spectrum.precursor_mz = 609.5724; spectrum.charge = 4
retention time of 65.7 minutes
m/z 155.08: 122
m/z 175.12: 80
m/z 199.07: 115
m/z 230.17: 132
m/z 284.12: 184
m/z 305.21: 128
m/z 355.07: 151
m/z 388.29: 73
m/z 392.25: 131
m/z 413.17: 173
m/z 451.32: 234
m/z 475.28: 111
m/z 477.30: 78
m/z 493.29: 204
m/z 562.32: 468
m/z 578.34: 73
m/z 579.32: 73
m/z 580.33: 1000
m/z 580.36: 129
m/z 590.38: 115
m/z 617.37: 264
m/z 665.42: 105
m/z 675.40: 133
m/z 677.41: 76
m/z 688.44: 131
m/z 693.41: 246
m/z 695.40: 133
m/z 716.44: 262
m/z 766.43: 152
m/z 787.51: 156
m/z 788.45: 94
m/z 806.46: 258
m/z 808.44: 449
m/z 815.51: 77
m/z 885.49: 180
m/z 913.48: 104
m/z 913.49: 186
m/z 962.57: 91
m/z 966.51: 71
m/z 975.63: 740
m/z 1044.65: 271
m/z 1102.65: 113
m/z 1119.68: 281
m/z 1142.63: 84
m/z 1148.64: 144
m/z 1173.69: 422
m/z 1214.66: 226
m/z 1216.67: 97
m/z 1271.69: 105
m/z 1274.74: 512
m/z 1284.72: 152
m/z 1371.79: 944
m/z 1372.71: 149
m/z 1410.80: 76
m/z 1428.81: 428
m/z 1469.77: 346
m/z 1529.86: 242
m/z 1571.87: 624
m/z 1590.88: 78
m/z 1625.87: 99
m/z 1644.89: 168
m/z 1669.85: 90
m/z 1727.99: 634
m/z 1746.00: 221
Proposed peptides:
* (tmtpro)-STSIDTGPTES(ph)PASLK(tmtpro)R | high
Modified residues: a TMTpro tag on the N-terminus, phosphorylation on S11 and a TMTpro tag on K16; Elemental formula: C88[13C]14H174N23[15N]4O38P; Calculated monoisotopic mass: 2434.2602 Da; Precursor mass error: +0.1 ppm; Intensity explained: 53%; Bonds covered: 10 of 16; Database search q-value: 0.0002; Taxon: Mus musculus
Peaks accounted for:
m/z 155.08: 122 <int(GP)>
m/z 175.12: 80 <y1>
m/z 199.07: 115 <none>
m/z 230.17: 132 <none>
m/z 284.12: 184 <none>
m/z 305.21: 128 <whole tag>
m/z 355.07: 151 <none>
m/z 388.29: 73 <none>
m/z 392.25: 131 <b1>
m/z 413.17: 173 <none>
m/z 451.32: 234 <none>
m/z 475.28: 111 <b2-18>
m/z 477.30: 78 <none>
m/z 493.29: 204 <b2>
m/z 562.32: 468 <b3-18>
m/z 578.34: 73 <none>
m/z 579.32: 73 <none>
m/z 580.33: 1000 <b3>
m/z 580.36: 129 <none>
m/z 590.38: 115 <none>
m/z 617.37: 264 <none>
m/z 665.42: 105 <a4>
m/z 675.40: 133 <b4-18>
m/z 677.41: 76 <none>
m/z 688.44: 131 <none>
m/z 693.41: 246 <b4>
m/z 695.40: 133 <none>
m/z 716.44: 262 <none>
m/z 766.43: 152 <none>
m/z 787.51: 156 <none>
m/z 788.45: 94 <none>
m/z 806.46: 258 <none>
m/z 808.44: 449 <b5>
m/z 815.51: 77 <none>
m/z 885.49: 180 <none>
m/z 913.48: 104 <none>
m/z 913.49: 186 <none>
m/z 962.57: 91 <none>
m/z 966.51: 71 <b7>
m/z 975.63: 740 <y6>
m/z 1044.65: 271 <y7-98>
m/z 1102.65: 113 <none>
m/z 1119.68: 281 <none>
m/z 1142.63: 84 <y7>
m/z 1148.64: 144 <none>
m/z 1173.69: 422 <y8-98>
m/z 1214.66: 226 <none>
m/z 1216.67: 97 <none>
m/z 1271.69: 105 <none>
m/z 1274.74: 512 <y9-98>
m/z 1284.72: 152 <none>
m/z 1371.79: 944 <y10-98>
m/z 1372.71: 149 <y9>
m/z 1410.80: 76 <none>
m/z 1428.81: 428 <y11-98>
m/z 1469.77: 346 <y10>
m/z 1529.86: 242 <y12-98>
m/z 1571.87: 624 <none>
m/z 1590.88: 78 <none>
m/z 1625.87: 99 <none>
m/z 1644.89: 168 <y13-98>
m/z 1669.85: 90 <none>
m/z 1727.99: 634 <none>
m/z 1746.00: 221 <none>

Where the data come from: Sample species: Mus musculus. The sample: material: chondrocytes; extract: phosphopeptide enriched (Fe-NTA); fraction: 08. The digesting enzyme was trypsin. Instrument = Orbitrap Fusion Lumos.